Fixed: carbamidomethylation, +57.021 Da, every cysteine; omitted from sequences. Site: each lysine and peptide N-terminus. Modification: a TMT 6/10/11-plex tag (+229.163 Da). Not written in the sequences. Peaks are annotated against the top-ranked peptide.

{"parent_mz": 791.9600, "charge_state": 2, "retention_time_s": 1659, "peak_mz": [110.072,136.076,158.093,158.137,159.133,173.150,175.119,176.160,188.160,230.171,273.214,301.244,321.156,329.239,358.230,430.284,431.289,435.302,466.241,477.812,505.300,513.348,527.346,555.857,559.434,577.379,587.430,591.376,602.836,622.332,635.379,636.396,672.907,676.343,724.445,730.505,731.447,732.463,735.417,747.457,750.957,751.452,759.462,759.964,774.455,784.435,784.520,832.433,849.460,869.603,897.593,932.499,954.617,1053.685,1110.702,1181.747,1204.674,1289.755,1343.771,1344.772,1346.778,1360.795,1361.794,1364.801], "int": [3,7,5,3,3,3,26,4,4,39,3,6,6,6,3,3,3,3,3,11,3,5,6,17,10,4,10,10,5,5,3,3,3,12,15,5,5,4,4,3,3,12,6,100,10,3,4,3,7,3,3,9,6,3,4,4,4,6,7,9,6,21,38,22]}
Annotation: 759.964: parent-CH4SO++ | 230.171: cleaved tag | 175.119: y1 | 587.430: b1 | 559.434: a1 | 932.499: y9-CH4SO | 849.460: y8 | 136.076: Imm-Y | 321.156: y2-NH3 | 954.617: b5-CH4SO | 158.093: y1-NH3 | 622.332: y6 | 1181.747: b8-CH4SO | 735.417: y7 | 1110.702: b7-CH4SO | 466.241: y4 | 1053.685: b6-CH4SO | 897.593: b4-CH4SO | 832.433: y8-NH3
Top candidate: KM(ox)NLGVGAYR
Assignment confidence: very likely, 90%
Next best: none
Monoisotopic mass: 1581.9067 Da
Precursor error: -0.8 ppm
Explained intensity: 45%
Bonds covered: 6 of 9
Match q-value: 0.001
Precursor neutral mass: 1581.905 Da
Stretches of unproven order: G5-V6, G7-Y9

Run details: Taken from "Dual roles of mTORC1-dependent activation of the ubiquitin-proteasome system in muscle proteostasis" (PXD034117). The sample was obtained from Mus musculus. Digestion enzyme: trypsin. The data come from Q Exactive HF.